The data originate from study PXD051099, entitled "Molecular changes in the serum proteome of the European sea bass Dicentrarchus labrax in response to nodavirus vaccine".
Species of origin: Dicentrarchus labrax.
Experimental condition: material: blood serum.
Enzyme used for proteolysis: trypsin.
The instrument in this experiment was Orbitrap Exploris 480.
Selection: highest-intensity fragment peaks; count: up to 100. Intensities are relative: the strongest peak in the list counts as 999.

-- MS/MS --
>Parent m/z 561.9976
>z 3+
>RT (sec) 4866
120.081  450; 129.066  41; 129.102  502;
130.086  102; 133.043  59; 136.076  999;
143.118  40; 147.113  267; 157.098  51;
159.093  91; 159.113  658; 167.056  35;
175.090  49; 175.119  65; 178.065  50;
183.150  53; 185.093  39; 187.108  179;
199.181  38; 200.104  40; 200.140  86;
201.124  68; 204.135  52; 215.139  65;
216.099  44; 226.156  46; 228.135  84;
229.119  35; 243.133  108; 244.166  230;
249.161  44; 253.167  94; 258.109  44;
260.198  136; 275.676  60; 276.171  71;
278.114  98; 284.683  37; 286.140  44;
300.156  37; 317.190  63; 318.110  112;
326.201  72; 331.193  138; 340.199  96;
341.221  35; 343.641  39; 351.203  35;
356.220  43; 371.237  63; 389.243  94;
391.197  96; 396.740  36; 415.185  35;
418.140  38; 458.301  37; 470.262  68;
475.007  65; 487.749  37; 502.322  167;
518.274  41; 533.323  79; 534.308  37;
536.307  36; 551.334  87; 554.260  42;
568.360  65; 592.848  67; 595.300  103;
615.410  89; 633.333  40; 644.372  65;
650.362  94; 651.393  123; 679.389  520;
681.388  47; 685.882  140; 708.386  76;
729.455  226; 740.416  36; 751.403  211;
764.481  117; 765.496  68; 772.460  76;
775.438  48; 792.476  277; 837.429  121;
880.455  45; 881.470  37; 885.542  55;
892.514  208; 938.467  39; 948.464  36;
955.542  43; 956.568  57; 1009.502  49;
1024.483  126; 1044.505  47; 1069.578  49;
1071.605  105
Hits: {"[+26.0157]-LRPASQLYNIIEIK": "about even"}
Matched peaks: y_1-H2O+ at 129.102; y_1-NH3+ at 130.086; Y immonium at 136.076; y_1+ at 147.113; y_2+ at 260.198; b_5++ at 276.171; b_6-H2O++ at 331.193; b_6++ at 340.199; internal NII at 341.221; y_6-H2O++ at 356.220; y_3+ at 389.243; internal LYN at 391.197; b_7++ at 396.740; internal NIIE at 470.262; y_4+ at 502.322; b_5-H2O+ at 533.323; b_5-NH3+ at 534.308; b_5+ at 551.334; y_5+ at 615.410; a_6+ at 651.393; b_6+ at 679.389; y_12-H2O++ at 685.882; y_6+ at 729.455; a_7+ at 764.481; b_7-NH3+ at 775.438; b_7+ at 792.476; y_7+ at 892.514; b_8+ at 955.542; b_9+ at 1069.578